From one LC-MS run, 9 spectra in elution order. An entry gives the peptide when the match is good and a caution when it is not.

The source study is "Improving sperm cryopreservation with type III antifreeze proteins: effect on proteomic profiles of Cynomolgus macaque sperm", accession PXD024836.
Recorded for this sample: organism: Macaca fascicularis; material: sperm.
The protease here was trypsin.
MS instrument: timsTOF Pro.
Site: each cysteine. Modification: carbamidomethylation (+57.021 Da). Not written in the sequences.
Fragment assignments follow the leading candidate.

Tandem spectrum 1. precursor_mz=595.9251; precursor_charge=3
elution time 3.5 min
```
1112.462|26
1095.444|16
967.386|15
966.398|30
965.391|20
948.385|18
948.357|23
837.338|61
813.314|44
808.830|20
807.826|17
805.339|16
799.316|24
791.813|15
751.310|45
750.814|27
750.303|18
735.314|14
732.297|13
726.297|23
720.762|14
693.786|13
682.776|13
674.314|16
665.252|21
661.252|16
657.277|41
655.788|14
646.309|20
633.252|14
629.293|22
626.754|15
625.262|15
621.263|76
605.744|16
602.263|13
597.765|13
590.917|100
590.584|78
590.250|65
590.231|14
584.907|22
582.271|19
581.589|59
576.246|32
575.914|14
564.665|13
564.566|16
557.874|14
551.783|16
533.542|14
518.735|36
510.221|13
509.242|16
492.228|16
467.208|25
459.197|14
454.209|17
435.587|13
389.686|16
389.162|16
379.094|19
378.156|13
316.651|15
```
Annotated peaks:
| m/z | ion |
|---|---|
| 621.263 | y5 |
| 750.303 | y6 |
| 837.338 | y7 |
| 965.391 | y8 |
| 1112.462 | y9 |
| 625.262 | y10^2 |
| 693.786 | y11^2 |
| 750.814 | y12^2 |
| 807.826 | y13^2 |
| 674.314 | b5 |
| 518.735 | b8^2 |
| 732.297 | y6-18 |
| 948.385 | y8-17 |
| 1095.444 | y9-17 |
| 799.316 | y13-17^2 |
| 657.277 | b5-17 |
| 510.221 | b8-17^2 |
| 682.776 | b11-17^2 |
| 646.309 | a5 |
| 590.250 | parent-17^3 |
| 389.162 | int NHH |
| 590.584 | parent-17^3 13C |
| 590.917 | parent-17^3 13C2 |
| 751.310 | y12^2 13C |
Best candidate: K(+43.01)NNHHFQSESEEEK
Confidence: 0.90
Bonds covered: 9 of 13; Order not shown by the fragments: S10-K14

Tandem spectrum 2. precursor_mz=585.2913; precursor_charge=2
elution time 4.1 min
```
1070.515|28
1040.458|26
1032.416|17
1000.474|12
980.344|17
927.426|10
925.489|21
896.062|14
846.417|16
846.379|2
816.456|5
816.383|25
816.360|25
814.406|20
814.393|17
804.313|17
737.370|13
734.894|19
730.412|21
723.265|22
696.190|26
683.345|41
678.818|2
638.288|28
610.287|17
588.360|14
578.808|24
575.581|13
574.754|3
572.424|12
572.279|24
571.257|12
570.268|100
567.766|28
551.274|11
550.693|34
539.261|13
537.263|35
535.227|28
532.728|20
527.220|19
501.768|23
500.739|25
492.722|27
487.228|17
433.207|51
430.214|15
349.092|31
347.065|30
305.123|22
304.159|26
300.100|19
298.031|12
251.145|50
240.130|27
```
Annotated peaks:
| m/z | ion |
|---|---|
| 433.207 | y5 |
| 570.268 | y6 |
| 683.345 | y7 |
| 814.393 | y8 |
| 1070.515 | y11 |
| 487.228 | b5 |
| 737.370 | b7 |
Best candidate: VAGQMLHGGGSR
Confidence: 0.90
Bonds covered: 5 of 11; Order not shown by the fragments: A2-Q4, G8-R12

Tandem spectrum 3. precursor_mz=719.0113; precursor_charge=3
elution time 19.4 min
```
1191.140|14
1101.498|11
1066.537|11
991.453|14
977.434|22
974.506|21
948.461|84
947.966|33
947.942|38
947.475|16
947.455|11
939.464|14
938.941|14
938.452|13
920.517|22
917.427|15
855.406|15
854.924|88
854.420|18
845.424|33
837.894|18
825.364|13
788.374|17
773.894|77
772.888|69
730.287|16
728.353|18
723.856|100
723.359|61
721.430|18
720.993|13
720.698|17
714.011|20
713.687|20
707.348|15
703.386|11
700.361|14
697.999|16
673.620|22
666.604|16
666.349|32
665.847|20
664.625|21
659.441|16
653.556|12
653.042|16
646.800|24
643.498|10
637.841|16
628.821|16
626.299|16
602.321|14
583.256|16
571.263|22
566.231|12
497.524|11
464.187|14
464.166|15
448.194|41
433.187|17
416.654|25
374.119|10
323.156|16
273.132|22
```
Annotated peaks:
| m/z | ion |
|---|---|
| 974.506 | y8 |
| 665.847 | y12^2 |
| 723.359 | y13^2 |
| 772.888 | y14^2 |
| 854.420 | y15^2 |
| 947.475 | y16^2 |
| 448.194 | b3 |
| 825.364 | b6 |
| 628.821 | y11-17^2 |
| 845.424 | y15-18^2 |
| 938.452 | y16-18^2 |
| 938.941 | y16-17^2 |
| 464.187 | int NWY |
| 723.856 | y13^2 13C |
Best candidate: FNWYVN(+0.98)GAEVHHAQTKPR
Confidence: 0.50
Runners-up: FNWYVNGAEVHHAQ(+0.98)TKPR (prob. 0.05)
Too few site-determining ions to place the modification firmly.

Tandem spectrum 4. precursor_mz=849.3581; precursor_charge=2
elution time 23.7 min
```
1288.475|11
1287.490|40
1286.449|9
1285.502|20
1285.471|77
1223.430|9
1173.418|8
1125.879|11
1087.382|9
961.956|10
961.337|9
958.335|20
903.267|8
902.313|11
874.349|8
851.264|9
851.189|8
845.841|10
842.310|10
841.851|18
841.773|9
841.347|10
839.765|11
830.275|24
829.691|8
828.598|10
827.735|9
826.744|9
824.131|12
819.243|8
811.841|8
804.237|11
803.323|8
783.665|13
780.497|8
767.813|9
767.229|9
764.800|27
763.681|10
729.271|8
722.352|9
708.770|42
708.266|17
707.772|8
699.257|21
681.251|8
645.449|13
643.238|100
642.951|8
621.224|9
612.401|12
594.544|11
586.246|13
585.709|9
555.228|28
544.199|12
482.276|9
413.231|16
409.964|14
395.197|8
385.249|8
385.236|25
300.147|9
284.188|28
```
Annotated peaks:
| m/z | ion |
|---|---|
| 395.197 | y3 |
| 555.228 | y4 |
| 830.275 | y6 |
| 958.335 | y7 |
| 1087.382 | y8 |
| 544.199 | y8^2 |
| 1285.502 | y10 |
| 643.238 | y10^2 |
| 707.772 | y11^2 |
| 413.231 | b4 |
| 585.709 | y9-18^2 |
| 699.257 | y11-17^2 |
| 811.841 | y13-18^2 |
| 722.352 | b7-18 |
Best candidate: GILEPTEQCDCGYR
Confidence: 0.90
Bonds covered: 7 of 13; Order not shown by the fragments: G1-L3, P5-T6, C9-D10, G12-R14

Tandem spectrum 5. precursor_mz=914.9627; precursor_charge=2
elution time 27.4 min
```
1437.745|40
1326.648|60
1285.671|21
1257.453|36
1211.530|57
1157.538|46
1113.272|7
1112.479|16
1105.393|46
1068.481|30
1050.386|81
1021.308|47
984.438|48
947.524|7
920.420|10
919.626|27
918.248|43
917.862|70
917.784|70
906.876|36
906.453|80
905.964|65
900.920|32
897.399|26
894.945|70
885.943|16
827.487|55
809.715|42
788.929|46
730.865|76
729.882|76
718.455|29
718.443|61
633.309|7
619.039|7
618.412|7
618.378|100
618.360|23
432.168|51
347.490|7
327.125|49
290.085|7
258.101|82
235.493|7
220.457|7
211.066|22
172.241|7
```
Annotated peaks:
| m/z | ion |
|---|---|
| 618.378 | y6 |
| 729.882 | y14^2 |
| 897.399 | b9 |
| 984.438 | b10 |
| 1112.479 | b11 |
| 1437.745 | b14 |
| 827.487 | y8-18 |
| 905.964 | parent-18^2 |
| 906.453 | parent-17^2 |
Best candidate: AADLSSNTHSQVLLTGSK
Confidence: 0.40

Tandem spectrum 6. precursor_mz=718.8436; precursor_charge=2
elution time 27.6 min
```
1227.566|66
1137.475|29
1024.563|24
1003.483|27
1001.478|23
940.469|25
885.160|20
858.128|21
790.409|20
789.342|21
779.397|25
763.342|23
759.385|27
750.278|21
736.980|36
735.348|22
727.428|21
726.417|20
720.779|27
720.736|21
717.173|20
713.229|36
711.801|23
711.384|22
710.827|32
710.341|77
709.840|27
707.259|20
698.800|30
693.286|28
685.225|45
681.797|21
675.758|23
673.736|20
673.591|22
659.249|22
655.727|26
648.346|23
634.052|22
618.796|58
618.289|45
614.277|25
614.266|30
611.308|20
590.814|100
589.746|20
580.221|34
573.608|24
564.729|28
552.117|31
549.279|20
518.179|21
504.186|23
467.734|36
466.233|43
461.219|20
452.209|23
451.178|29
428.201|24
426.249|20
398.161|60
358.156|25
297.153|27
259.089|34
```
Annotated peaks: no ion series assigned
Best candidate: unidentified

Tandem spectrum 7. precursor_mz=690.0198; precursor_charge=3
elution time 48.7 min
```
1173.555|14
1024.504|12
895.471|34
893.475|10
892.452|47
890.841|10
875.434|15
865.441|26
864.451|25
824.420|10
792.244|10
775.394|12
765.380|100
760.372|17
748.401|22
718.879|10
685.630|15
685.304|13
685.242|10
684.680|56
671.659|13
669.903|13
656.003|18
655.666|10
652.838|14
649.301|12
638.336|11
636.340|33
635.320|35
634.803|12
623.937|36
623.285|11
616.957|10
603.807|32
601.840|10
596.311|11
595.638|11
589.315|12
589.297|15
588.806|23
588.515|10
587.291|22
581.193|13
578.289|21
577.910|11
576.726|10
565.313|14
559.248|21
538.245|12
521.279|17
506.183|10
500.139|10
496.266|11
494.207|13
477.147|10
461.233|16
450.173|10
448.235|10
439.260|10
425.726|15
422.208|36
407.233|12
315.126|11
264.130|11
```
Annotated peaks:
| m/z | ion |
|---|---|
| 636.340 | y5 |
| 765.380 | y6 |
| 864.451 | y7 |
| 587.291 | y10^2 |
| 892.452 | y15^2 |
| 422.208 | b4 |
| 521.279 | b5 |
| 635.320 | b6 |
| 748.401 | b7 |
| 895.471 | b8 |
| 448.235 | b8^2 |
| 1024.504 | b9 |
| 578.289 | y10-18^2 |
| 407.233 | int AVHV |
Best candidate: NAVHVNLFET(-18.01)PVEAQYVR
Confidence: 0.85
Bonds covered: 10 of 17; Order not shown by the fragments: N1-V3, T10-P11, A14-R18

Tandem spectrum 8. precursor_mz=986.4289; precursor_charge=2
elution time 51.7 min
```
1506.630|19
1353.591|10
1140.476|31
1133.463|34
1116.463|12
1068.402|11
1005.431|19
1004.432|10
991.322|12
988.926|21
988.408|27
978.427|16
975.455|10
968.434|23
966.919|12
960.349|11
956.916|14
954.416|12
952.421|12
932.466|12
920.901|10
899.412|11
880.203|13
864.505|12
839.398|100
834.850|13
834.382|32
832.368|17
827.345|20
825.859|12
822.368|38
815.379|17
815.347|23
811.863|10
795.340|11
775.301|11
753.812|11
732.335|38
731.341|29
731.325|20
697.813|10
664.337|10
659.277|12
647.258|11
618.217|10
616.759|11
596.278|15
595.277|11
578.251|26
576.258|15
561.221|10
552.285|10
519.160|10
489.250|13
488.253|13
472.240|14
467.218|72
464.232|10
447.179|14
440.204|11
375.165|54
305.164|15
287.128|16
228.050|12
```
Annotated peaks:
| m/z | ion |
|---|---|
| 467.218 | y3 |
| 595.277 | y4 |
| 839.398 | y6 |
| 968.434 | y7 |
| 1140.476 | y9 |
| 375.165 | b3 |
| 488.253 | b4 |
| 731.341 | b6 |
| 832.368 | b7 |
| 1004.432 | b9 |
| 1133.463 | b10 |
| 287.128 | y2-17 |
| 578.251 | y4-17 |
| 822.368 | y6-17 |
| 815.347 | b7-17 |
Best candidate: TCLLNETGDEPFQYK(+43.01)N
Confidence: 0.90
Bonds covered: 8 of 15; Order not shown by the fragments: T1-L3, N5-E6, G8-D9, P11-F12, Y14-N16

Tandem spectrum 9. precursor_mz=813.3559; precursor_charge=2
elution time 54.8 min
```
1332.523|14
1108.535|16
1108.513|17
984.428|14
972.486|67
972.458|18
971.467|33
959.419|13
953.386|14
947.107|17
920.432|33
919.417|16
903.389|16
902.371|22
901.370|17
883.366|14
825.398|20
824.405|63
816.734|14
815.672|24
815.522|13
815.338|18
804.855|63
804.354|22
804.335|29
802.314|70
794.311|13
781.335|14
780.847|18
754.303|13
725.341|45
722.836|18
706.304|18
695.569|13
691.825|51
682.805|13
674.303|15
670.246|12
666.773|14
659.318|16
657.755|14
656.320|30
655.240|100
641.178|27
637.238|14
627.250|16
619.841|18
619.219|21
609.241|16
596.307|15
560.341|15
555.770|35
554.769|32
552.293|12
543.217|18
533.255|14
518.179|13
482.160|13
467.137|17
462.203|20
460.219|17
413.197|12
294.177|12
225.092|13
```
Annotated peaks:
| m/z | ion |
|---|---|
| 294.177 | y2 |
| 725.341 | y7 |
| 824.405 | y8 |
| 971.467 | y9 |
| 1108.535 | y10 |
| 554.769 | y10^2 |
| 518.179 | b4 |
| 655.240 | b5 |
| 802.314 | b6 |
| 901.370 | b7 |
| 1332.523 | b12 |
| 666.773 | b12^2 |
| 682.805 | y12-17^2 |
| 637.238 | b5-18 |
| 883.366 | b7-18 |
| 657.755 | b12-18^2 |
| 804.354 | parent-18^2 |
| 804.855 | parent-17^2 |
Best candidate: EDWSHFVSSAGEFK
Confidence: 0.70